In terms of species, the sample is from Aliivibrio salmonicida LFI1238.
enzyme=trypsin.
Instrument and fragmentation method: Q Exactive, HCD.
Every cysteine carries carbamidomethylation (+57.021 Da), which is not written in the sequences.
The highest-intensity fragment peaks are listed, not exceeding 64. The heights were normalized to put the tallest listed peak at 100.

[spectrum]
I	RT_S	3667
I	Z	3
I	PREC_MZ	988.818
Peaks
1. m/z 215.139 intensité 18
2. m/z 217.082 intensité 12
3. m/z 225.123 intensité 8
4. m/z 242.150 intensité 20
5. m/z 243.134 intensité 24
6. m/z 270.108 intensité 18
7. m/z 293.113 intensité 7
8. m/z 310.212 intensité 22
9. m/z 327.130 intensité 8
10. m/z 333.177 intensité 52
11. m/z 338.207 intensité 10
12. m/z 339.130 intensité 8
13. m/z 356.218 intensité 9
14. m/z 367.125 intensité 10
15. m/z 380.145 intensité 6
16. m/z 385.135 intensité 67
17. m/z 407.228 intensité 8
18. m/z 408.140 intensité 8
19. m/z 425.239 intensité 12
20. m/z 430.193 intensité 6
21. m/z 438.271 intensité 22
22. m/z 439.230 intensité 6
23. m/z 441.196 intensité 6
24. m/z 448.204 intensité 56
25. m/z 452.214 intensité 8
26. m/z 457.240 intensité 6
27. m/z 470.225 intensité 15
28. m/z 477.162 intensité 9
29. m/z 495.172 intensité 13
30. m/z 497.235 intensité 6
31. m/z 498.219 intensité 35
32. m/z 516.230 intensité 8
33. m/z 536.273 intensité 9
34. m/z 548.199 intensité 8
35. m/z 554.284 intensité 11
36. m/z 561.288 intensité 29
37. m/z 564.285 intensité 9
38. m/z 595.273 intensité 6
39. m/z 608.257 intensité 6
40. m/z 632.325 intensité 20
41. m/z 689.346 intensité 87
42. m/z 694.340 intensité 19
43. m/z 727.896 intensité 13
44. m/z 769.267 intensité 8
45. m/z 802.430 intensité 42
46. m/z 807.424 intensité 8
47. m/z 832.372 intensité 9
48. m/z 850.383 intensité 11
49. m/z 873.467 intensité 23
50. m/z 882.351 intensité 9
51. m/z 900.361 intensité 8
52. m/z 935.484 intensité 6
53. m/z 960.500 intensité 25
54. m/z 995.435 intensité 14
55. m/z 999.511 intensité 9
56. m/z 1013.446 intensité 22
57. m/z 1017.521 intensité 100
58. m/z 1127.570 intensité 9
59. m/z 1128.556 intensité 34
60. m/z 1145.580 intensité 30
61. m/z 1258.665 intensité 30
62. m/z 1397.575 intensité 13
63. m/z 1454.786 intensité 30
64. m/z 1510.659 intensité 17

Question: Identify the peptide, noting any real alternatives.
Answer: ELLSEYDYPGDDLPVIQGSALGALN[Deamidated]GEK (99%)

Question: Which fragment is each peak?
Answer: y3+ 333.177, y4+ 448.204, y5+ 561.288, y6+ 632.325, y7+ 689.346, y8+ 802.430, y9+ 873.467, y10+ 960.500, y11+ 1017.521, y12+ 1145.580, y13+ 1258.665, y15+ 1454.786, y15++ 727.896, b2+ 243.134, b3+ 356.218, b7+ 850.383, b8+ 1013.446, b12+ 1397.575, b13+ 1510.659, y4-H2O+ 430.193, y11-H2O+ 999.511, y12-H2O+ 1127.570, y12-NH3+ 1128.556, y12-H2O++ 564.285, b2-H2O+ 225.123, b3-H2O+ 338.207, b4-H2O+ 425.239, b5-H2O+ 554.284, b7-H2O+ 832.372, b8-H2O+ 995.435, a2+ 215.139, int(SE) 217.082, int(IQ) 242.150, int(PGD) 270.108, int(EY) 293.113, int(LPV) 310.212, int(SEY) 380.145, int(PGDD) 385.135, int(EYD) 408.140, int(PVIQ) 438.271, int(DDLP) 441.196, int(SEYD) 495.172, int(PGDDL) 498.219, int(PGDDLP) 595.273

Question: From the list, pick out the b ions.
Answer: b2, b3, b7, b8, b12 and b13.

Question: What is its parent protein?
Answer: Elongation factor Tu (tuf, B6ENS0), residues 156 to 183.